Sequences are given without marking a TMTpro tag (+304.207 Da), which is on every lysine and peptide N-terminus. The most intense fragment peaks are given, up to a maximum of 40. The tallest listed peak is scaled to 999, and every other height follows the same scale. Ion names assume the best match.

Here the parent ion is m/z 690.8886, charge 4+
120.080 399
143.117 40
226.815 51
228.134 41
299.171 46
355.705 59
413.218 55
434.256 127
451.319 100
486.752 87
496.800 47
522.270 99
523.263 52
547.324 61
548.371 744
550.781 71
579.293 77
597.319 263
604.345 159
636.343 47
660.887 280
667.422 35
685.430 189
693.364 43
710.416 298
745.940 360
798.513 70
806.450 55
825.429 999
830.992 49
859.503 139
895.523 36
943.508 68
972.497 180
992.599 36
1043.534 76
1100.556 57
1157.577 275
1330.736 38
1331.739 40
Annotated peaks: 451.319 -> y(1) +K | 548.371 -> y(2) +P | 685.430 -> y(3) +H | 798.513 -> y(4) +L | 992.599 -> y(6) +GH | 496.800 -> y(6)++ | 547.324 -> y(7)++ +T | 604.345 -> y(8)++ +N | 660.887 -> y(9)++ +L | 745.940 -> y(11)++ +AV | 830.992 -> y(13)++ +GI | 859.503 -> y(14)++ +G | 434.256 -> b(1) +E | 597.319 -> b(2) +Y | 825.429 -> b(4) +LD | 972.497 -> b(5) +F | 1043.534 -> b(6) +A | 1100.556 -> b(7) +G | 1157.577 -> b(8) +G | 667.422 -> y(3)-H2O | 228.134 -> int(LN) | 299.171 -> int(AGGI) | 120.080 -> Imm-F
Ranking: {"EYLDFAGGIAVLNTGHLHPK": "99%"}
Formula: C115[13C]14H200N28[15N]4O34
Calculated monoisotopic mass: 2759.5256 Da
Bonds covered: 16 of 19
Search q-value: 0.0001
Neutral mass: 2759.525 Da
Order taken from the database: L3-D4, A10-V11, G15-H16

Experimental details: Enzyme: trypsin. The mass spectrometer used for acquisition was Orbitrap Fusion Lumos.